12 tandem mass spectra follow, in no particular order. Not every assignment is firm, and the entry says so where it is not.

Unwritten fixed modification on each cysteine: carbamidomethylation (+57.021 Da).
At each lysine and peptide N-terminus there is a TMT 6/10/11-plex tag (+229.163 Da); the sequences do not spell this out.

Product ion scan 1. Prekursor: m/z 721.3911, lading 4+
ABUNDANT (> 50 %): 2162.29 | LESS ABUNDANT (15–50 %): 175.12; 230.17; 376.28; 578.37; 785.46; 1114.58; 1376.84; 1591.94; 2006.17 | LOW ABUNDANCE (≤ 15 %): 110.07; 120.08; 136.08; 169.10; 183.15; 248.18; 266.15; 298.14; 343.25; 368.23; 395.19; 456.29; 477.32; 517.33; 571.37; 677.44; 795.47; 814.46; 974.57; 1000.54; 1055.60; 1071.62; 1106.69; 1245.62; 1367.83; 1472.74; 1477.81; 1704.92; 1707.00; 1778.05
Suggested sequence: no confident match

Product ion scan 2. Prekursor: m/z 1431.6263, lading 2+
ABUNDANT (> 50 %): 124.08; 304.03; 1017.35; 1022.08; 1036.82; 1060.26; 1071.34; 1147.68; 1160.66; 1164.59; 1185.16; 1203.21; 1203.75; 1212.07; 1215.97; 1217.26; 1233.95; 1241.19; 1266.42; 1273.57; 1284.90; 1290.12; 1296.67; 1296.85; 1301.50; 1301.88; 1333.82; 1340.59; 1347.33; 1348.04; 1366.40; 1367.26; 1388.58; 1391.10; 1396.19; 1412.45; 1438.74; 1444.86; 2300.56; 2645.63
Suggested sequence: unidentified

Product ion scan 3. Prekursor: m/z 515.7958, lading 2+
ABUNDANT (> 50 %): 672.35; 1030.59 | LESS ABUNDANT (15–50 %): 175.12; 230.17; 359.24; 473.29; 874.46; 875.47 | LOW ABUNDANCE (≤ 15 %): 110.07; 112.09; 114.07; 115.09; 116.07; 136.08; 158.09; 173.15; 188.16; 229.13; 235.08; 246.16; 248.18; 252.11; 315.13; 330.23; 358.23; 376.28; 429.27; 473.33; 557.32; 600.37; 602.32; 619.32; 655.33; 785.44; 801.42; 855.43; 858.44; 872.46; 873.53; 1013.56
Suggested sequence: QAQDLAR
Certainty: good
Next best: -
Calculated monoisotopic mass: 1029.5770 Da; Precursor mass error: +0.0 ppm; Explained intensity: 69%; Stretches of unproven order: none
Fragment assignments: y(1) +R 175.12; y(2) +A 246.16; y(3) +L 359.24; y(5) +QD 602.32; b(1) +Q 358.23; b(2) +A 429.27; b(3) +Q 557.32; b(4) +D 672.35; b(5) +L 785.44; y(1)-NH3 158.09; y(2)-NH3 229.13; b(4)-NH3 655.33; a(1) 330.23; precursor 1030.59; int(AQD) 315.13; imm. R-NH3 112.09; whole tag 230.17

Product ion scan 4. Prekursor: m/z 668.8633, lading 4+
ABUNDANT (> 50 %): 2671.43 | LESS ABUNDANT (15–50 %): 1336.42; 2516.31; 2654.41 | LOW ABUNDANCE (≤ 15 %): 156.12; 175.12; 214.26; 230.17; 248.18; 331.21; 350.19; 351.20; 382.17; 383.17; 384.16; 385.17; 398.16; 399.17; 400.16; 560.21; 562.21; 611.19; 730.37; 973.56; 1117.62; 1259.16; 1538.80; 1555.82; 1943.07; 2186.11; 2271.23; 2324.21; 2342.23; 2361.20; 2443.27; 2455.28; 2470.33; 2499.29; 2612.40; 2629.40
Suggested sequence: none found

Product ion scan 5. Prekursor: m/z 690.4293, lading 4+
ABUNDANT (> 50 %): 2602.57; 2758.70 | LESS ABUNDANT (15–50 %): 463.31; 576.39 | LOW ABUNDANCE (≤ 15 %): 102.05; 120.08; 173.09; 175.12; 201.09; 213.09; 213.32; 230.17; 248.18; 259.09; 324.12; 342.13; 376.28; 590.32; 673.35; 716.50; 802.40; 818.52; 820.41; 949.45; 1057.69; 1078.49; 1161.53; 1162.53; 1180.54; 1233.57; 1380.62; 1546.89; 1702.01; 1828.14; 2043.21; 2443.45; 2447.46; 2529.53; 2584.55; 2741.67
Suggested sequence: SKQEALKNDLVEALKR
Certainty: good
Next best: -
Calculated monoisotopic mass: 2757.6888 Da; Precursor mass error: -0.3 ppm; Explained intensity: 40%; Stretches of unproven order: S1-E4, A5-D9, L10-E12, A13-K15
Fragment assignments: y(1) +R 175.12; y(4) +ALK 716.50; y(7) +LVE 1057.69; y(12) 1828.14; b(9) 1702.01; b(12) +LVE 2043.21; precursor 2758.70; imm. E 102.05; whole tag 230.17

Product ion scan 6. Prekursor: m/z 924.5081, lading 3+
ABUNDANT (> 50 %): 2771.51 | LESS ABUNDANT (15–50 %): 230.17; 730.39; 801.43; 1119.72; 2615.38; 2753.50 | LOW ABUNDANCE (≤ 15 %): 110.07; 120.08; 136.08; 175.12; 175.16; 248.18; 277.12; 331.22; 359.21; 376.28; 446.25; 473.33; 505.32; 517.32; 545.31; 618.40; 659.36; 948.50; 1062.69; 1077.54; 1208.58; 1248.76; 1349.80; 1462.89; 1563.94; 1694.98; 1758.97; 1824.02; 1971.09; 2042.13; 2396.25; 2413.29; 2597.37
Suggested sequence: ESVNAAFEMTLTEGSKLEK
Certainty: firm
Next best: -
Calculated monoisotopic mass: 2770.5031 Da; Precursor mass error: -0.2 ppm; Explained intensity: 80%; Stretches of unproven order: S15-K16
Fragment assignments: y(1) +K 376.28; y(2) +E 505.32; y(3) +L 618.40; y(5) +SK 1062.69; y(6) +G 1119.72; y(7) +E 1248.76; y(8) +T 1349.80; y(9) +L 1462.89; y(10) +T 1563.94; y(11) +M 1694.98; y(12) +E 1824.02; y(13) +F 1971.09; y(14) +A 2042.13; y(18) 2413.29; b(1) +E 359.21; b(2) +S 446.25; b(3) +V 545.31; b(4) +N 659.36; b(5) +A 730.39; b(6) +A 801.43; b(7) +F 948.50; b(8) +E 1077.54; b(9) +M 1208.58; b(18) 2396.25; a(1) 331.22; a(3) 517.32; precursor 2771.51; int(FE) 277.12; imm. F 120.08; whole tag 230.17

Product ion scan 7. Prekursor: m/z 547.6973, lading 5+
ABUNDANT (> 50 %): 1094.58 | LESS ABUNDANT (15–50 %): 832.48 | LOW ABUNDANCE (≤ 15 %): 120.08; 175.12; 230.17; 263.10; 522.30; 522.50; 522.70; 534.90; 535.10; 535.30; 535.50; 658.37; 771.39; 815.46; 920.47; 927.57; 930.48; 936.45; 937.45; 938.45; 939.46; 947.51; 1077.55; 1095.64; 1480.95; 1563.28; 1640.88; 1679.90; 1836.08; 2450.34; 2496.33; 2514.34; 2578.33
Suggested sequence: M[+15.9949]KQEPVKPEEGRDM[+15.9949]ANR
Certainty: tentative
Next best: -
Fragment assignments: y(1) +R 175.12; y(7)-CH4SO 771.39; y(13)-CH4SO 1679.90; b(4)-CH4SO 927.57; b(7)-CH4SO 1480.95; b(10)-CH4SO 1836.08; b(16)-CH4SO 2496.33; precursor-CH4SO^5 534.90; whole tag 230.17; precursor-CH4SO^5 M+1 535.10; precursor-CH4SO^5 M+2 535.30; precursor-CH4SO^5 M+3 535.50

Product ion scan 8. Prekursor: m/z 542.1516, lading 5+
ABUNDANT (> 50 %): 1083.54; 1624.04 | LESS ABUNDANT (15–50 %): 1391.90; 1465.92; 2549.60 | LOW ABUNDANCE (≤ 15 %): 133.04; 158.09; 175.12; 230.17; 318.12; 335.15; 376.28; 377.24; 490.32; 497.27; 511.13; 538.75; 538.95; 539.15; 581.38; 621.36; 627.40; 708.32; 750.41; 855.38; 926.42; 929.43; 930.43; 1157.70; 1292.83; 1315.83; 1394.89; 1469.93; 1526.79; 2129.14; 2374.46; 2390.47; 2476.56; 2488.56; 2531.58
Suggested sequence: KAAGKGDVPTKRPPVLR
Certainty: good
Next best: -
Calculated monoisotopic mass: 2705.7204 Da; Precursor mass error: +0.5 ppm; Explained intensity: 17%; Stretches of unproven order: K1-D7, P9-R12, P13-L16
Fragment assignments: y(1) +R 175.12; y(5) 581.38; y(9) 1292.83; y(10) +V 1391.90; b(7) 1315.83; y(1)-NH3 158.09; precursor-NH3^5 538.75; whole tag 230.17; precursor-NH3^5 M+1 538.95; precursor-NH3^5 M+2 539.15

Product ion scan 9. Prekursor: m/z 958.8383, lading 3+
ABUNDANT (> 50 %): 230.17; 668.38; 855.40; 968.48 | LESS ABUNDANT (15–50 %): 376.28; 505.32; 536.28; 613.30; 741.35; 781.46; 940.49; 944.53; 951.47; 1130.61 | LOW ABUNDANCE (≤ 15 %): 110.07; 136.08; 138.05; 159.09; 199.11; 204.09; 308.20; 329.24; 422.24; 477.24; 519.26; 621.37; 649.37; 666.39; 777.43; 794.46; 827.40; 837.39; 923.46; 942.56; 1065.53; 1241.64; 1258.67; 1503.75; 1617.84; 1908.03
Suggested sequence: MDHQNIPPLNNLQWYIYEK
Certainty: firm
Next best: -
Calculated monoisotopic mass: 2873.4940 Da; Precursor mass error: -0.3 ppm; Explained intensity: 83%; Stretches of unproven order: M1-H3, P8-N11
Fragment assignments: y(1) +K 376.28; y(2) +E 505.32; y(3) +Y 668.38; y(4) +I 781.46; y(5) +Y 944.53; y(6) +W 1130.61; y(7) +Q 1258.67; b(3) +MDH 613.30; b(4) +Q 741.35; b(5) +N 855.40; b(6) +I 968.48; b(7) +P 1065.53; b(11) 1503.75; y(7)-NH3 1241.64; b(5)-H2O 837.39; a(5) 827.40; a(6) 940.49; int(IPP) 308.20; int(NIPP) 422.24; int(PPLNN) 536.28; int(PPLNNL) 649.37; imm. H 110.07; imm. Y 136.08; imm. W 159.09; whole tag 230.17

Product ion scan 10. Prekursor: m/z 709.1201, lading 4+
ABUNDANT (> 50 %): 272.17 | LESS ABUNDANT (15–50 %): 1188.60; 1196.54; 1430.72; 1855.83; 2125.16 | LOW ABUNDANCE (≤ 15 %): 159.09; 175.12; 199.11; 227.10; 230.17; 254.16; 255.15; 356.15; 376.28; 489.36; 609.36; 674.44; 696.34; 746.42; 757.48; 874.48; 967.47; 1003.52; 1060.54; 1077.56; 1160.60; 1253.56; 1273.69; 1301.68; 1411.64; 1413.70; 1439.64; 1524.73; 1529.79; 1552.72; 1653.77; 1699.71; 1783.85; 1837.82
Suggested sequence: HLEHQEGQLEVPEEQM[+15.9949]GQLK
Certainty: firm
Next best: -
Calculated monoisotopic mass: 2832.4482 Da; Precursor mass error: +1.1 ppm; Explained intensity: 36%; Stretches of unproven order: H1-E3, P12-M16, G17-Q18
Fragment assignments: y(1) +K 376.28; y(2) +L 489.36; y(4) +GQ 674.44; b(3) +HLE 609.36; b(4) +H 746.42; b(5) +Q 874.48; b(6) +E 1003.52; b(7) +G 1060.54; b(8) +Q 1188.60; b(9) +L 1301.68; b(10) +E 1430.72; b(11) +V 1529.79; y(5)-CH4SO 757.48; b(10)-NH3 1413.70; a(8) 1160.60; a(9) 1273.69; int(PEE) 356.15; whole tag 230.17

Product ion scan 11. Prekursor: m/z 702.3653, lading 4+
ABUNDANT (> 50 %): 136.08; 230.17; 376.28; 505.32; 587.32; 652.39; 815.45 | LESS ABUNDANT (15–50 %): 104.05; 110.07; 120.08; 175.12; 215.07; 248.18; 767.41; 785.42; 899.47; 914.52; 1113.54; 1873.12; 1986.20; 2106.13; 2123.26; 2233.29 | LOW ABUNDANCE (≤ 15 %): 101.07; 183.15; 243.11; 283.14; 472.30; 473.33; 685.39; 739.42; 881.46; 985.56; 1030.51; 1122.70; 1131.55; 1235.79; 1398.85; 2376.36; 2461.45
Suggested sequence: ELDPTNMTYITNQAAVYFEK
Certainty: firm
Next best: -
Calculated monoisotopic mass: 2805.4301 Da; Precursor mass error: +0.7 ppm; Explained intensity: 69%; Stretches of unproven order: E1-L2, P4-T5, Y9-A14
Fragment assignments: y(1) +K 376.28; y(2) +E 505.32; y(3) +F 652.39; y(4) +Y 815.45; y(5) +V 914.52; y(6) +A 985.56; b(2) +EL 472.30; b(3) +D 587.32; b(5) +PT 785.42; b(6) +N 899.47; b(7) +M 1030.51; b(8) +T 1131.55; b(5)-H2O 767.41; b(6)-H2O 881.46; b(8)-H2O 1113.54; int(NQ) 243.11; imm. Q 101.07; imm. M 104.05; imm. F 120.08; imm. Y 136.08; whole tag 230.17

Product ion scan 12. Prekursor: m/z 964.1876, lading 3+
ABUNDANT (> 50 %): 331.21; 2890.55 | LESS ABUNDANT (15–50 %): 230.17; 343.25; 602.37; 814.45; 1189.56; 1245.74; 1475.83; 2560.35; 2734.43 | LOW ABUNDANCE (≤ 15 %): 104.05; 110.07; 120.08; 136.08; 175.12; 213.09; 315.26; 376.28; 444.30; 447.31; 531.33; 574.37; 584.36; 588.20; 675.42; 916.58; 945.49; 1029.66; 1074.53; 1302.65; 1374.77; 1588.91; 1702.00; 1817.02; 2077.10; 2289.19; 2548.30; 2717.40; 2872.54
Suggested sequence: ITSAPDMEDILTESEIKLDGVR
Certainty: firm
Next best: -
Calculated monoisotopic mass: 2889.5411 Da; Precursor mass error: -0.0 ppm; Explained intensity: 88%; Stretches of unproven order: P5-D6, S14-E15, K17-D19, G20-V21
Fragment assignments: y(1) +R 175.12; y(3) +GV 331.21; y(6) +KLD 916.58; y(7) +I 1029.66; y(9) +SE 1245.74; y(10) +E 1374.77; y(11) +T 1475.83; y(12) +L 1588.91; y(13) +I 1702.00; y(14) +D 1817.02; y(16) +ME 2077.10; y(18) +PD 2289.19; y(21) +TSA 2548.30; b(1) +I 343.25; b(2) +T 444.30; b(3) +S 531.33; b(4) +A 602.37; b(6) +PD 814.45; b(7) +M 945.49; b(8) +E 1074.53; b(9) +D 1189.56; b(10) +I 1302.65; b(19) 2560.35; b(4)-H2O 584.36; a(1) 315.26; a(4) 574.37; precursor 2890.55; int(PD) 213.09; int(PDMED) 588.20; imm. M 104.05; whole tag 230.17

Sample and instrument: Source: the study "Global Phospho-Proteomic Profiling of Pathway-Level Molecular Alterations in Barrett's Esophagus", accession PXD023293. Sampled organism(s): Homo sapiens. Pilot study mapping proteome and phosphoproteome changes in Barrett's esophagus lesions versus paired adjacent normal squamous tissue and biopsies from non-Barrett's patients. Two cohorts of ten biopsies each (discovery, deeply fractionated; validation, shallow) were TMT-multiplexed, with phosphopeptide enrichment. The peptides come from proteins digested with trypsin. Instrument = Q Exactive HF-X. The software merged each recognised isotope cluster into one peak at charge 1.